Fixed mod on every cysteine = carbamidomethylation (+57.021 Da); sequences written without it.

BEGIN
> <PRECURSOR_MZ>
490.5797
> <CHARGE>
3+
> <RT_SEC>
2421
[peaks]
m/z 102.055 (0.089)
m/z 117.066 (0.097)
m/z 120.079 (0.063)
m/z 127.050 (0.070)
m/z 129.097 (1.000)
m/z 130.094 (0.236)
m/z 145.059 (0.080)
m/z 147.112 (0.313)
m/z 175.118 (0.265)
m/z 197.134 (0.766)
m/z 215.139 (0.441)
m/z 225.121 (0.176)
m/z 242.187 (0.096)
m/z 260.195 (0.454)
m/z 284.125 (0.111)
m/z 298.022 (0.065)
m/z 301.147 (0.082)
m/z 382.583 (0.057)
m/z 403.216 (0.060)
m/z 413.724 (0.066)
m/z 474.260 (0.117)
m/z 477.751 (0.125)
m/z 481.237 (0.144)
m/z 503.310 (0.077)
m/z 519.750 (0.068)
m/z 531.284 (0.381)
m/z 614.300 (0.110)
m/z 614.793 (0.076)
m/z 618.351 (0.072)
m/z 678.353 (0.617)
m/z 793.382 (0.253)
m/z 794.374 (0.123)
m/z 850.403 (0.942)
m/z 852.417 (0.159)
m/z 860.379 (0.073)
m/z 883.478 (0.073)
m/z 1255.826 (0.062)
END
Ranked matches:
#1 EIGSEAGHADKDLK (confident)
Modifications: none
Precursor mass error: +1.0 ppm
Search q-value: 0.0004
Protein: Luciferase-like domain-containing protein (SPD_0249, A0A0H2ZLN3)
Residues: 218-231
Protein's organism: Streptococcus pneumoniae
Stretches of unproven order: E1-I2, G3-E5, H8-A9, K11-D12
Assigned peaks:
mz,ion
102.06,a1+
147.11,y1+
215.14,a2+
225.12,b2-H2O+
242.19,y2-H2O+
260.20,y2+
413.72,y7++
477.75,y9++
503.31,y4+
614.30,y12++
618.35,y5+
883.48,y8+
Further peaks fit a co-eluting peptide: KGDFGAVER (2+), giving y1+ 175.12, y5+ 531.28, y6+ 678.35, y7+ 793.38, y8+ 850.40

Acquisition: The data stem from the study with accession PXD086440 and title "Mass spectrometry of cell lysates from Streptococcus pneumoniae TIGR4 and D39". Species listed for the study: Streptococcus pneumoniae TIGR4 and Streptococcus pneumoniae D39. Cleavage enzyme: trypsin. Acquisition was done on Q Exactive HF.